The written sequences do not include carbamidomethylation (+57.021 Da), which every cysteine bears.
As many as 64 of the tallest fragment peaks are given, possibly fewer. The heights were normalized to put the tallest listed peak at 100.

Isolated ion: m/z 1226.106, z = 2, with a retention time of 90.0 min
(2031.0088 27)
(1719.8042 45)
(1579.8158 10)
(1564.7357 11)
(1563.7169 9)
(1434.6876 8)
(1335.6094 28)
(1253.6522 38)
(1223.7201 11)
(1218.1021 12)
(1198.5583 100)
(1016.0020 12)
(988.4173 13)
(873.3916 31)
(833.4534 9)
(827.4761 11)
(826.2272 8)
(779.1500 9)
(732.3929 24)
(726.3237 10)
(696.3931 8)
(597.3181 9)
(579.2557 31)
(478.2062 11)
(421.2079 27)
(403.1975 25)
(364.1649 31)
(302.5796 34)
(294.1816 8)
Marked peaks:
mz,ion
364.16,y3
478.21,y4
579.26,y5
726.32,y6
873.39,y7
988.42,y8
1198.56,y10
1335.61,y11
1434.69,y12
1563.72,y13
1719.80,y15
2031.01,y18
1016.00,y18++
421.21,b3
732.39,b6
1253.65,b11
403.20,b3-H2O
Possible identities:
1. KYEPTIGVEVHPLDFFTNCGK | near certain
Mods: only the fixed ones
Theoretical neutral mass: 2450.1940 Da
Share of listed intensity explained: 77%
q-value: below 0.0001
Observed mass: 2450.197 Da

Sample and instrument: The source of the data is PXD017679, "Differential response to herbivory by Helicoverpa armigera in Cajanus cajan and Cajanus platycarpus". The sample is from Cajanus cajan. Leaf proteomes of pod borer susceptible Cajanus cajan and resistant wild relative Cajanus platycarpus are compared after Helicoverpa armigera herbivory. The design likely includes control and herbivore-fed leaves at time points such as 96 h. Experimental condition: material: leaf. Cleavage enzyme: trypsin. Instrument = Q Exactive HF.